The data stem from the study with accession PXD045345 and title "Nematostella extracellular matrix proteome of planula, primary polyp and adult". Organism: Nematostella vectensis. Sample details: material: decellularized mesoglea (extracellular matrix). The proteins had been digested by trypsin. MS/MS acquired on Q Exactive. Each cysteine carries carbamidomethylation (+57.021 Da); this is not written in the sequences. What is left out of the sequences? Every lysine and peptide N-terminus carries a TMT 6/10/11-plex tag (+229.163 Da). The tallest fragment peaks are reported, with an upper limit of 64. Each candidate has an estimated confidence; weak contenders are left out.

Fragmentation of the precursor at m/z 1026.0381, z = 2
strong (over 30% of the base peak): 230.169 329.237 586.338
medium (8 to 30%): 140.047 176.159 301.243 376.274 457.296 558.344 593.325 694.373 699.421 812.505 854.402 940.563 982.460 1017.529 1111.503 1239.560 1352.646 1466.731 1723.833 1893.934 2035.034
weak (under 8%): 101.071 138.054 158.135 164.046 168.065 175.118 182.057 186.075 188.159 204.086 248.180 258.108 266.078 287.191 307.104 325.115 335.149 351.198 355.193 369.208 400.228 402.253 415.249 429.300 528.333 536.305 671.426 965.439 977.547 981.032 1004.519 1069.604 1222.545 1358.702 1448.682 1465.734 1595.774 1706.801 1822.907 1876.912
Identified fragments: 101.071 = imm. Q; 230.169 = whole tag; 258.108 = int(QE); 301.243 = a1; 329.237 = b1; 376.274 = y1; 429.300 = a2; 457.296 = b2; 536.305 = y2; 558.344 = a3; 586.338 = b3; 593.325 = y3; 671.426 = a4; 694.373 = y4; 699.421 = b4; 812.505 = b5; 854.402 = y5; 940.563 = b6; 965.439 = y6-NH3; 982.460 = y6; 1017.529 = p-NH3²⁺; 1069.604 = b7; 1111.503 = y7; 1222.545 = y8-NH3; 1239.560 = y8; 1352.646 = y9; 1465.734 = y10
Ranked matches:
  VQEILQEQCTGCK (0.99)
Chemical formula: C80[13C]8H149N21[15N]2O28S2
Intensity explained: 67%
Backbone bonds with an ion: 12 of 12
Protein match: Uncharacterized protein (NEMVEDRAFT_v1g207295, A7S5X4)
Taxon: Nematostella vectensis
Precursor neutral mass: 2050.062 Da